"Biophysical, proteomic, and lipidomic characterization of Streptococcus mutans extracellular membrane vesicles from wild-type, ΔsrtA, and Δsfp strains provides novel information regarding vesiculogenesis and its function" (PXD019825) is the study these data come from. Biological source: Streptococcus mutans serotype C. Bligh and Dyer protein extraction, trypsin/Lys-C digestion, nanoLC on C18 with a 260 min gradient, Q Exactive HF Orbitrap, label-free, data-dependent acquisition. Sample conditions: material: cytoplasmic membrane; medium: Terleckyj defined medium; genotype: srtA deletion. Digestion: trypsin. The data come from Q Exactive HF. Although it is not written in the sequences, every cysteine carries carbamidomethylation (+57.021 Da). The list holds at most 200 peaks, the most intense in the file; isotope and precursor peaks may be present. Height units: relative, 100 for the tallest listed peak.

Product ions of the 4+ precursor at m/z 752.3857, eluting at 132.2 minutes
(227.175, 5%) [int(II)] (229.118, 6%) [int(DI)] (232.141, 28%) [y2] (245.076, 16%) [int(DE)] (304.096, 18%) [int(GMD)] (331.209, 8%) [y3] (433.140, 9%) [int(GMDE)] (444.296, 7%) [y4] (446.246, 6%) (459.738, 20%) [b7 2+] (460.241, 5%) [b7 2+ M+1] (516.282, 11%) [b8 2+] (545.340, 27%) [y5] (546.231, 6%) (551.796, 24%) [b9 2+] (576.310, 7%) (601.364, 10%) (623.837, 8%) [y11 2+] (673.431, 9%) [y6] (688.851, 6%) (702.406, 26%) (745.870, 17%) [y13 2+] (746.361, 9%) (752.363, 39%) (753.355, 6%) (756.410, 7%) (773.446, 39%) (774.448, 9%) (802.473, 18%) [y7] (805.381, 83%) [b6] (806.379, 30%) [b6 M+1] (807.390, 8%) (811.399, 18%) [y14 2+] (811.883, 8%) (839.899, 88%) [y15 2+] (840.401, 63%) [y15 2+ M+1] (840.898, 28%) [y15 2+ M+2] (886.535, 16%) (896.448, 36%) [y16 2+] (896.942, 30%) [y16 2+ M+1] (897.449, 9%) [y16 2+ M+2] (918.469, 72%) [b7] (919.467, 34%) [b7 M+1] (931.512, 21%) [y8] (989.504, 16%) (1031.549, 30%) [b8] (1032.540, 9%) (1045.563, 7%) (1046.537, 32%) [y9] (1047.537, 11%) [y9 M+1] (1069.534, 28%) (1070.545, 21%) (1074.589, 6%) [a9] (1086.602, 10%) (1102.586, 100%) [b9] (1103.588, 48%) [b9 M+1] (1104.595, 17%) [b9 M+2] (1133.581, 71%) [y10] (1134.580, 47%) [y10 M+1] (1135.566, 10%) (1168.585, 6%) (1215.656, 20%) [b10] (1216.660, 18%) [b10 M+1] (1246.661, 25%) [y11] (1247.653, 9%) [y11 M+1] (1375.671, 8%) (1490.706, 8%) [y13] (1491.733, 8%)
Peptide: YRELQDIIAILGMDELSDEEKTLVGR
ID confidence: good
Runners-up: none
Mods: none | Formula: C130H216N34O45S | Backbone bonds with an ion: 18 of 25 | From protein: ATP synthase subunit beta (atpD, P95789) | Position in protein: 374-399 | Organism: Streptococcus mutans | Residues whose order the peaks leave open: Y1-D6, D14-E15, G25-R26